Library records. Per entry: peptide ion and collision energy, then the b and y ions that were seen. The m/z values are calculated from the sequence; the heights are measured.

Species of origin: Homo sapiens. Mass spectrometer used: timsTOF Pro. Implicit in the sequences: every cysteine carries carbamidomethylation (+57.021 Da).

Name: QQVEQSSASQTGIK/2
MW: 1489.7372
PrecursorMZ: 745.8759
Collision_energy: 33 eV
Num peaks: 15
260.197 759 y2
356.193 783 b3
418.266 598 y4
485.235 265 b4
546.325 999 y5
613.294 302 b5
633.357 339 y6
700.326 444 b6
704.394 574 y7
791.426 438 y8
878.458 55 y9
1006.516 401 y10
1135.559 130 y11
1234.627 142 y12
1344.639 438 b13

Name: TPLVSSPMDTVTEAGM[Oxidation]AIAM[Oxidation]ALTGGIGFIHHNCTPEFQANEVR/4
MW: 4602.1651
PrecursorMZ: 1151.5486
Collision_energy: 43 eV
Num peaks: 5
411.260 753 b4
498.292 465 b5
926.431 534 y15^2+
1028.476 999 y17^2+
1350.611 506 y11

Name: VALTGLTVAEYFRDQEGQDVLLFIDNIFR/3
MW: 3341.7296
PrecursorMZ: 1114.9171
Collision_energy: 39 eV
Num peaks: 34
284.197 517 b3
322.187 810 y2
385.245 482 b4
435.271 362 y3
442.266 494 b5
549.314 879 y4
555.350 212 b6
656.398 310 b7
664.341 368 y5
711.393 178 b13^2+
755.466 586 b8
775.422 999 y13^2+
777.425 390 y6
826.503 626 b9
832.936 419 b15^2+
839.944 390 y14^2+
924.494 539 y7
925.968 442 b17^2+
955.546 597 b10
989.997 517 b18^2+
1037.578 408 y8
1039.537 603 y17^2+
1047.510 700 b19^2+
1097.045 230 b20^2+
1113.071 339 y18^2+
1150.662 471 y9
1153.587 350 b21^2+
1210.129 184 b22^2+
1249.730 109 y10
1259.124 425 y20^2+
1283.663 310 b23^2+
1294.643 505 y21^2+
1344.177 362 y22^2+
1394.701 448 y23^2+

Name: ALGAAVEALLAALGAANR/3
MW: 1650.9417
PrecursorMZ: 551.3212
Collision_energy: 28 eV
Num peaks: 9
488.258 783 y5
601.342 448 y6
612.335 935 b7
672.379 999 y7
683.372 751 b8
743.416 431 y8
796.456 663 b9
856.500 376 y9
909.540 567 b10

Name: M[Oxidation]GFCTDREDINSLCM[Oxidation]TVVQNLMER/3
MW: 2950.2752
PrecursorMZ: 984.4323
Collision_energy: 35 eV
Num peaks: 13
304.162 659 y2
435.202 686 y3
662.329 539 y5
698.823 659 y11^2+
778.329 926 b13^2+
790.388 353 y6
889.456 999 y7
982.386 946 b16^2+
1089.572 193 y9
1202.505 666 b20^2+
1236.608 266 y10
1241.493 166 b10
1259.047 633 b21^2+

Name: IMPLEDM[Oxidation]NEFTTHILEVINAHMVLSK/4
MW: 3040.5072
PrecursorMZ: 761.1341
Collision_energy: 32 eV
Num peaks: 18
245.132 999 b2
342.185 596 b3
393.221 965 y7^2+
446.297 238 y4
577.338 295 y5
584.311 74 b5
677.382 766 y12^2+
714.397 340 y6
733.924 596 y13^2+
785.434 193 y7
802.453 329 y14^2+
899.477 335 y8
903.501 244 y16^2+
977.035 267 y17^2+
1012.561 221 y9
1098.578 551 y19^2+
1111.629 318 y10
1353.756 244 y12

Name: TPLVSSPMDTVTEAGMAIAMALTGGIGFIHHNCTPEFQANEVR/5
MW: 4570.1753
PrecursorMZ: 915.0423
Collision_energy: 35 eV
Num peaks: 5
585.324 500 b6
1028.476 976 y17^2+
1029.492 453 b10
1089.532 557 y9
1128.561 999 b11

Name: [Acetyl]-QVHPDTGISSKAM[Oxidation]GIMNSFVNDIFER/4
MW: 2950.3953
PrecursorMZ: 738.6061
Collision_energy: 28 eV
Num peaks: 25
304.162 398 y2
397.196 256 y6^2+
446.730 325 y7^2+
451.230 295 y3
520.264 597 y8^2+
563.780 237 y9^2+
564.314 230 y4
620.801 283 y10^2+
679.341 417 y5
686.322 463 y11^2+
705.838 42 b13^2+
720.331 616 b6
734.348 999 b14^2+
777.353 245 b7
790.891 536 b15^2+
793.384 612 y6
856.411 486 b16^2+
892.452 892 y7
913.432 957 b17^2+
956.948 471 b18^2+
1030.482 256 b19^2+
1031.490 344 y18^2+
1039.521 272 y8
1240.596 80 y10
1251.094 234 b23^2+

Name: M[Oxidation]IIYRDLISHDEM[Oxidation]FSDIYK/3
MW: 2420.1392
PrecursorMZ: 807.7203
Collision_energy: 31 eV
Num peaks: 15
423.260 434 y3
537.274 361 b4
625.319 335 y5
629.834 59 b10^2+
687.348 651 b11^2+
772.388 598 y6
807.379 999 y13^2+
808.402 743 b6
825.387 914 b13^2+
919.423 631 y7
921.486 72 b7
999.950 434 b16^2+
1048.466 933 y8
1121.602 348 b9
1163.493 322 y9

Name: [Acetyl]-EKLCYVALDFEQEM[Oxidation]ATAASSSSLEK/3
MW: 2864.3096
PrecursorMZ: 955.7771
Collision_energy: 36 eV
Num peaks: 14
389.239 357 y3
476.271 280 y4
563.304 450 y5
650.336 467 y6
737.368 999 y7
808.405 406 y8
834.385 609 b13^2+
879.442 346 y9
907.902 631 b14^2+
943.421 390 b15^2+
980.446 434 y18^2+
980.490 335 y10
993.945 445 b16^2+
1051.527 335 y11

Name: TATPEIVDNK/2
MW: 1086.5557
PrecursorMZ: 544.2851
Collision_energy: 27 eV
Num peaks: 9
261.156 488 y2
274.140 632 b3
376.183 278 y3
475.251 121 y4
588.335 999 y5
717.378 376 y6
814.430 771 y7
915.478 251 y8
986.515 215 y9